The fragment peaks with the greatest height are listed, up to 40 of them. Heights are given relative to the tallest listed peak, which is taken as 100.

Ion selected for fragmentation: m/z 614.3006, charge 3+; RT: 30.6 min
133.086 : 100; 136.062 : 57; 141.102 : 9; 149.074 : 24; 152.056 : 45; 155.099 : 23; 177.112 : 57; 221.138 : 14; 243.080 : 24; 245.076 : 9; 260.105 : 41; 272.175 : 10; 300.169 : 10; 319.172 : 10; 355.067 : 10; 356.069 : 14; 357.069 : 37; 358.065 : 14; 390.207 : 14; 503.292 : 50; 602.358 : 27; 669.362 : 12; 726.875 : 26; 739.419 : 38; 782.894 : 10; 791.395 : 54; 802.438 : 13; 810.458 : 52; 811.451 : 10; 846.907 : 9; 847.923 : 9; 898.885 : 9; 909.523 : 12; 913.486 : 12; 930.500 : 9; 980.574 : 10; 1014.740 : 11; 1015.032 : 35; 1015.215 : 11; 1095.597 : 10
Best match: MQEDLEDAVAHVLASGR (99%)
Molecular formula: C76H125N23O28S
Theoretical neutral mass: 1839.8785 Da
Precursor mass error: +0.8 ppm
Bond coverage: 12 of 16
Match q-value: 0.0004
From protein: Acylamino-acid-releasing enzyme (CCNA_03839, A0A0H3CEH6)
Protein positions: 495-511
Taxon: Caulobacter vibrioides
Precursor neutral mass: 1839.880 Da
Residues whose order the peaks leave open: M1-Q2, L5-E6, S15-R17
Fragment matches: y15++ = 791.395 | y8 = 810.458 | y5 = 503.292 | b2 = 260.105 | y7 = 739.419 | y6 = 602.358 | y14++ = 726.875 | b2-NH3 = 243.080 | y4 = 390.207 | y13++ = 669.362 | y9 = 909.523 | y10 = 980.574 | y11 = 1095.597 | y3 = 319.172 | y16-NH3++ = 846.907 | internal ED = 245.076

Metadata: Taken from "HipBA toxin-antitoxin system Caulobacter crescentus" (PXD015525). This sample is of Caulobacter vibrioides NA1000 origin. Conditions of this sample: strain: NA1000; material: cells; genotype: wild type; time: exponential phase; medium: PYE; extract: SCX fraction, IMAC phosphopeptide enrichment. The digest was prepared with trypsin. MS/MS on Q Exactive, fragmentation by HCD.